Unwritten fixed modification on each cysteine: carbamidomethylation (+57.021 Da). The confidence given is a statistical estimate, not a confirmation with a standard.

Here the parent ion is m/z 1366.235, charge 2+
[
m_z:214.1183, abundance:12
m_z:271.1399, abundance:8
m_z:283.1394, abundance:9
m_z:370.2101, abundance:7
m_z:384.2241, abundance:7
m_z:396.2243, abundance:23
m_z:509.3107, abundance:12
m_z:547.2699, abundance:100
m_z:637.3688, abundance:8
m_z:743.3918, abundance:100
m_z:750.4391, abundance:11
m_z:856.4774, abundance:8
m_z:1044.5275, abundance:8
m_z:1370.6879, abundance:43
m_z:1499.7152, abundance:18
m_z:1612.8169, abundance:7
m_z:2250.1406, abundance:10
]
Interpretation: VNVGLPANLLQIEPTQGMIPVPSESK [90%]
Mods: none; Molecular formula: C121H203N31O38S; Order not fixed by the main ion series: V1-N2, V3-G4, L5-Q11, P14-Q16, G17-M18, P20-V21, P22-K26
Peak identities: 547.2699 y5 | 743.3918 y7 | 856.4774 y8 | 1044.5275 y10 | 1370.6879 y13 | 1499.7152 y14 | 1612.8169 y15 | 214.1183 b2 | 370.2101 b4 | 271.1399 internal NVG | 283.1394 internal PAN | 384.2241 internal NVGL | 396.2243 internal LPAN | 637.3688 internal PANLLQ

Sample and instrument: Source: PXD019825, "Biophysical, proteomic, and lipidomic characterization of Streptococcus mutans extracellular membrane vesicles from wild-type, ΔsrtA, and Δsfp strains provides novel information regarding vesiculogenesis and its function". The sample was taken from Streptococcus mutans serotype C. Sample details: material: cytoplasmic membrane; medium: Terleckyj defined medium; genotype: sfp deletion. Proteolysis was carried out with trypsin. The data come from Q Exactive HF.